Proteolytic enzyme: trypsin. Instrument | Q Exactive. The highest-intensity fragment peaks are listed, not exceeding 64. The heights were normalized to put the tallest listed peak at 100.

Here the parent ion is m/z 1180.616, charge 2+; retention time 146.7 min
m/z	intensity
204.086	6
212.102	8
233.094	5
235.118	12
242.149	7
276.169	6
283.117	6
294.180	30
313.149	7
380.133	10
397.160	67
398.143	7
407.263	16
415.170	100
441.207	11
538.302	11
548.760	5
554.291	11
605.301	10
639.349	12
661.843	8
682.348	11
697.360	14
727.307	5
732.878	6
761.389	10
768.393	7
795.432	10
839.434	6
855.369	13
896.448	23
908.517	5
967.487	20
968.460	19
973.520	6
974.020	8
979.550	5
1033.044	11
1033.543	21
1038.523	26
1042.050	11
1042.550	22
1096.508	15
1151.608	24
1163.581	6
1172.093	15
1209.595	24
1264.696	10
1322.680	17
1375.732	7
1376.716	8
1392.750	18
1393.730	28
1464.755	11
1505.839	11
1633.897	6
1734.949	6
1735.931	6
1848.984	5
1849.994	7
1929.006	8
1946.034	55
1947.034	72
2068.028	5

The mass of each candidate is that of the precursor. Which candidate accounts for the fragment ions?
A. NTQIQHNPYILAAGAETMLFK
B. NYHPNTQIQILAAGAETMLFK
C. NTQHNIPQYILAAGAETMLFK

Best fit: B
b and y ions that find a matching peak: 21 for A, 33 for B and 21 for C.

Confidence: 90%
Annotation: 212.10 = internal-PN, 233.09 = internal-TM, 235.12 = internal-HP, 242.15 = internal-QI, 276.17 = y2-H2O, 294.18 = y2, 313.15 = internal-PNT, 397.16 = b3-H2O, 398.14 = b3-NH3, 407.26 = y3, 415.17 = b3, 441.21 = internal-PNTQ, 538.30 = y4, 554.29 = internal-PNTQI, 605.30 = b10(2+), 639.35 = y5, 661.84 = b11(2+), 682.35 = internal-PNTQIQ, 697.36 = b12(2+), 727.31 = b6, 732.88 = b13(2+), 761.39 = b14(2+), 768.39 = y6, 839.43 = y7, 855.37 = b7, 896.45 = y8, 967.49 = y9, 968.46 = b8, 973.52 = y18(2+), 974.02 = y18(2+) iso1, 1033.04 = y19-H2O(2+), 1033.54 = y19-NH3(2+), 1038.52 = y10, 1042.05 = y19(2+), 1042.55 = y19(2+) iso1, 1096.51 = b9, 1151.61 = y11, 1172.09 = p-NH3(2+), 1209.60 = b10, 1264.70 = y12, 1322.68 = b11, 1392.75 = y13, 1393.73 = b12, 1464.76 = b13, 1505.84 = y14, 1633.90 = y15, 1734.95 = y16, 1848.98 = y17, 1849.99 = y17 iso1, 1929.01 = y18-NH3, 1946.03 = y18, 1947.03 = y18 iso1